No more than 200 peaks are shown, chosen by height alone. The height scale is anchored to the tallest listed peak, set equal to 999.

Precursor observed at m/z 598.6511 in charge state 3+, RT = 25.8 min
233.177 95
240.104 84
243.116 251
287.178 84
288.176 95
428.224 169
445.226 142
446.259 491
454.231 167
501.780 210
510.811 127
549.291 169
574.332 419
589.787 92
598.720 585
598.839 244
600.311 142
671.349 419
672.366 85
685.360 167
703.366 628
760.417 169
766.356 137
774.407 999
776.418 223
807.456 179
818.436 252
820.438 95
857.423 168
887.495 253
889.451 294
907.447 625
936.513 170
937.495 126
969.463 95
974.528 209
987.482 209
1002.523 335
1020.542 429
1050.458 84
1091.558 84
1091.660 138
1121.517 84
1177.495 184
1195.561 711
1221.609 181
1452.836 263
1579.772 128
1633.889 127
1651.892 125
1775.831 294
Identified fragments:
446.26: y4
574.33: y5 +Q
703.37: y6 +E
774.41: y7 +A
887.50: y8 +I
974.53: y9 +S
1651.89: y15
820.44: b8
907.45: b9 +S
454.23: b9²⁺
1020.54: b10 +I
1091.56: b11 +A
685.36: y6-H2O
1633.89: y15-H2O
889.45: b9-H2O
445.23: b9-H2O²⁺
1002.52: b10-H2O
501.78: b10-H2O²⁺
ID: AAGLHLQESIAEQGTLR 90%
Modifications: none
Precursor error: -6.5 ppm
Neutral mass: 1792.931 Da
Residues the ladder does not order: G3-E8, G14-R17

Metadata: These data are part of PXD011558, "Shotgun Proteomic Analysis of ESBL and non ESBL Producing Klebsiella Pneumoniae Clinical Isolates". The sample under study is from Klebsiella pneumoniae subsp. pneumoniae KP5-1. Protein cleavage by trypsin. Tandem mass spectra were obtained on TripleTOF 5600.